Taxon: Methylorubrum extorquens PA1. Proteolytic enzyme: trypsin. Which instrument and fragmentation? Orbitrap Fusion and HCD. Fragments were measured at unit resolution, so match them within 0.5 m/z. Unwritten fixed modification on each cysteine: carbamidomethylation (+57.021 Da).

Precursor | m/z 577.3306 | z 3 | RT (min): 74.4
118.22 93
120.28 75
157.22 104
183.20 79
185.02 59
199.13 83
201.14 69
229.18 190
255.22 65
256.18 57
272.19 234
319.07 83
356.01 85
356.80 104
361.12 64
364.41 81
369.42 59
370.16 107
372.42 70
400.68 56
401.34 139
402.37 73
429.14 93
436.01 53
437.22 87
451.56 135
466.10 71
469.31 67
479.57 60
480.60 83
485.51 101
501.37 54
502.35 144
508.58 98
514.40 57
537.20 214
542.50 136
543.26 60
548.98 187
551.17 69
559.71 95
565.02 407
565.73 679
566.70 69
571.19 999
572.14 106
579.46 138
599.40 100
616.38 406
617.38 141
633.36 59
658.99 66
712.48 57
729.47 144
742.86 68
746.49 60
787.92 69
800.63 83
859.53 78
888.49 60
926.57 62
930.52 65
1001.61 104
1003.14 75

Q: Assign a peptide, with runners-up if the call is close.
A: LWHPVLLAALNTEPR
Probability: 99%

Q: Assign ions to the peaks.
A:
* 571.19 = precursor-H2O+++
* 616.38 = y5
* 272.19 = y2
* 548.98 = b10-H2O++
* 729.47 = y6
* 502.35 = y4
* 617.38 = y5 isotope
* 401.34 = y3
* 1001.61 = b9
* 157.22 = y1-H2O
* 437.22 = b3
* 859.53 = b7
* 201.14 = y3++
* 930.52 = b8
* 255.22 = y2-NH3
* 746.49 = b6
* 633.36 = b5
* 712.48 = y6-NH3
* 501.37 = b9++

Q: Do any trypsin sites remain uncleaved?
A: None present.

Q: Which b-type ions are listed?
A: b3, b5, b6, b7, b8 and b9.